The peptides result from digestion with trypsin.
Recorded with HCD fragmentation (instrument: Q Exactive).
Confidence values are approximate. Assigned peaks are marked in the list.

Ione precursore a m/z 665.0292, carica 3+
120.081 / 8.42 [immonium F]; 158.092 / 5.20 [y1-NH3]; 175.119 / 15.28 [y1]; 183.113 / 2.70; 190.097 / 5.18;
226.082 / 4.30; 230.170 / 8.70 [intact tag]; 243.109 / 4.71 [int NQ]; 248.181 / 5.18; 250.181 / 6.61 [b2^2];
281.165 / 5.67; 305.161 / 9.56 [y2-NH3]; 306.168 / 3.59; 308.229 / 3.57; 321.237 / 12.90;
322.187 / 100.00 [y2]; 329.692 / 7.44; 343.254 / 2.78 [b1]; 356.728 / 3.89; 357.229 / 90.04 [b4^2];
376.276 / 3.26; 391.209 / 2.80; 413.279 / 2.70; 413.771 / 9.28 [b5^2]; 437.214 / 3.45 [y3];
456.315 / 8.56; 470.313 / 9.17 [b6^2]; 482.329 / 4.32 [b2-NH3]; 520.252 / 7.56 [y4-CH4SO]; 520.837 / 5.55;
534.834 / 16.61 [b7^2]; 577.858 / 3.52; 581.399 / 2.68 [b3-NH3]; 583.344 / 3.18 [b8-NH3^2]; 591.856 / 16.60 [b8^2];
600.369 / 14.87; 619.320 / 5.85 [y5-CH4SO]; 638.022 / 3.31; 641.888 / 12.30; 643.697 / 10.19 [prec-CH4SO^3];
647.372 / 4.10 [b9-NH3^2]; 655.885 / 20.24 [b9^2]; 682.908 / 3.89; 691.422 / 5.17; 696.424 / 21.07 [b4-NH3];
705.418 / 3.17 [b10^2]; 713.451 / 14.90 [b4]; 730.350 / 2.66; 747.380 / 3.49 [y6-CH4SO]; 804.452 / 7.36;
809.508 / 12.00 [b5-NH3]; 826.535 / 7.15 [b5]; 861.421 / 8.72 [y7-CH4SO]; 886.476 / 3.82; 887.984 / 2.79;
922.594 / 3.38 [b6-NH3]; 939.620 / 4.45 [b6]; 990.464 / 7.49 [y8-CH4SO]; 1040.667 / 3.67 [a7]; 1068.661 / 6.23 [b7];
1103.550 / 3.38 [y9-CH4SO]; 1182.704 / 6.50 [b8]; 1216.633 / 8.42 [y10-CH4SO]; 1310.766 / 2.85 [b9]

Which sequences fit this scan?
[TMT6plex]-IRVDIIENQVM[Oxidation]DFR - 99%

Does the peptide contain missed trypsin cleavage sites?
It contains 1, located after R2.